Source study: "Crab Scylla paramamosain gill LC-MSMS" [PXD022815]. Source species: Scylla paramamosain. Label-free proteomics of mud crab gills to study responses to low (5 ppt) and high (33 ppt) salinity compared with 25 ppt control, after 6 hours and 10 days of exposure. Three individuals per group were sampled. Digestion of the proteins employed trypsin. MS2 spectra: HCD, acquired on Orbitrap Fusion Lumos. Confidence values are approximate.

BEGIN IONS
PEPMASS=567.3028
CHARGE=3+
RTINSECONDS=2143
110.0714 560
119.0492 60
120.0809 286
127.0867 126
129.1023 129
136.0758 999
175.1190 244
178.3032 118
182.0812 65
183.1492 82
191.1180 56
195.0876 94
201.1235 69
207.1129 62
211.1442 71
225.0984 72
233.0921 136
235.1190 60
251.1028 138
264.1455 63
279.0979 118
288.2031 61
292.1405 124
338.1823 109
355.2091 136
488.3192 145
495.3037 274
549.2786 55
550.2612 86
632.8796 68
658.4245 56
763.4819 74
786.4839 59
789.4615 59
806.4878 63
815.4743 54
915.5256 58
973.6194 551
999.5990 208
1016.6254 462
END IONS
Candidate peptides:
1. YDNPGHPLFK[+43.0058]TLVR [0.35]
Precursor neutral mass: 1698.887 Da
Matched peaks: 175.1190 = y1 +R, 488.3192 = y4 +TLV, 806.4878 = y6 +FK[+43.0058], 1016.6254 = y8 +PL, 279.0979 = b2 +YD, 789.4615 = y6-NH3, 999.5990 = y8-NH3, 251.1028 = a2, 183.1492 = int PL-CO, 195.0876 = int GH, 211.1442 = int PL, 235.1190 = int HP, 292.1405 = int PGH, 110.0714 = immonium H, 120.0809 = immonium F, 136.0758 = immonium Y